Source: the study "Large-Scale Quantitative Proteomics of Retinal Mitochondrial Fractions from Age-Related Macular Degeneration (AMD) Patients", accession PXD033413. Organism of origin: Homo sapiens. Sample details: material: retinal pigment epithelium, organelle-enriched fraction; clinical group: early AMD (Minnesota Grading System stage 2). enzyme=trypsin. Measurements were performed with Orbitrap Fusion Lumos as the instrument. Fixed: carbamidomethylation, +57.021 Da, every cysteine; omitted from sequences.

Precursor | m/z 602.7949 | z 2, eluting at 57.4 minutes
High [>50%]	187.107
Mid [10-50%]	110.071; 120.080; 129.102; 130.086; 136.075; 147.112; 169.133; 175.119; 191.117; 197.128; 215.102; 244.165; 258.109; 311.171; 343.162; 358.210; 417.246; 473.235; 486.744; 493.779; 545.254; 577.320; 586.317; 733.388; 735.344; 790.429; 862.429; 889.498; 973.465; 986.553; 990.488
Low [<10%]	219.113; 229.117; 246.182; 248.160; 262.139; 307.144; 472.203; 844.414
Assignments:
mz,ion
147.11,y1 +K
244.17,y2 +P
358.21,y3 +N
473.24,y4 +D
586.32,y5 +I
733.39,y6 +F
862.43,y7 +E
990.49,y8 +Q
215.10,b2 +DV
343.16,b3 +Q
472.20,b4 +E
129.10,y1-H2O
130.09,y1-NH3
844.41,y7-H2O
973.47,y8-NH3
486.74,y8-H2O++
187.11,a2
229.12,int(ID)
258.11,int(QE)
120.08,imm. F
Proposed sequence: DVQEFIDNPK (firm)
Formula: C53H81N13O19 | Error: -1.6 ppm | Cleavages seen: 8 of 9 | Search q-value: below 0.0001 | Order taken from the database: D1-V2